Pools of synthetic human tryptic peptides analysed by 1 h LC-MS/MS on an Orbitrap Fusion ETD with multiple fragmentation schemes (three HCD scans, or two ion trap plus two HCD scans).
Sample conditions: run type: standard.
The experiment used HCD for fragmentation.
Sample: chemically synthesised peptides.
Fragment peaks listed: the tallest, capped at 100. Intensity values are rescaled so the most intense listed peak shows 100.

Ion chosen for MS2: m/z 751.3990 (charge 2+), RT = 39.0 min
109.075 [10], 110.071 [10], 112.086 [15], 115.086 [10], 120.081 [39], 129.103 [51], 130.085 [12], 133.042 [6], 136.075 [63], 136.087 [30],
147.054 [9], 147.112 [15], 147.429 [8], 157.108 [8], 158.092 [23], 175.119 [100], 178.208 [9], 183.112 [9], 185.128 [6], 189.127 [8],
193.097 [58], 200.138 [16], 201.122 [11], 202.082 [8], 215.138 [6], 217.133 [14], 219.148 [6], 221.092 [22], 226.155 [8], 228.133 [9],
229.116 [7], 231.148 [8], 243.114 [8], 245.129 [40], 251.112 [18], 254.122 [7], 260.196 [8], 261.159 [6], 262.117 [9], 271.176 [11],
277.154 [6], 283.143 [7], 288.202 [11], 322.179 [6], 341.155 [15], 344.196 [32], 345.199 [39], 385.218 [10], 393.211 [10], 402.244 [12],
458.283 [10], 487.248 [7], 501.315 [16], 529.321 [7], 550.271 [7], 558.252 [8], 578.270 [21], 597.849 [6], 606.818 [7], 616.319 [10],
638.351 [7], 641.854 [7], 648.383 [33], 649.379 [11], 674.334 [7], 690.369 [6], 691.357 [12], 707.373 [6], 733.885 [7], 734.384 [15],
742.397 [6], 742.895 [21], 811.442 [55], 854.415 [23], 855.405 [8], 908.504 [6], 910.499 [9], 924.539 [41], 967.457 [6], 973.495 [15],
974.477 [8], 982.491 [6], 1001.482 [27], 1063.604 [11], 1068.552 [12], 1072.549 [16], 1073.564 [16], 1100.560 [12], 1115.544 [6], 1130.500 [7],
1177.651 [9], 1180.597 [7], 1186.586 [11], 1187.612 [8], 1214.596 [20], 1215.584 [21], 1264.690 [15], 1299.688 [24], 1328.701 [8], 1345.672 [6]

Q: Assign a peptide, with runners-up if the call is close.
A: GYSNRLYFVNLR
Reliability: 99%

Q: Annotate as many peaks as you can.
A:
175.119  y1
136.075  immonium Y
193.097  a2
811.442  y6
924.539  y7
120.081  immonium F
648.383  y5
1001.482  b8
158.092  y1-NH3
854.415  b7
221.092  b2
742.895  precursor-NH3^2+
578.270  b5
1214.596  b10
501.315  y4
200.138  int NL-CO
112.086  immonium R-NH3
973.495  a8
1264.690  y10-NH3
691.357  b6
402.244  y3
1100.560  b9
271.176  y2-NH3
1063.604  y8-NH3
288.202  y2
385.218  y3-NH3
228.133  int NL
1177.651  y9-NH3
202.082  int SN
157.108  y1-H2O
550.271  a5
674.334  b6-NH3
742.397  precursor-H2O^2+
597.849  y9^2+
277.154  int LY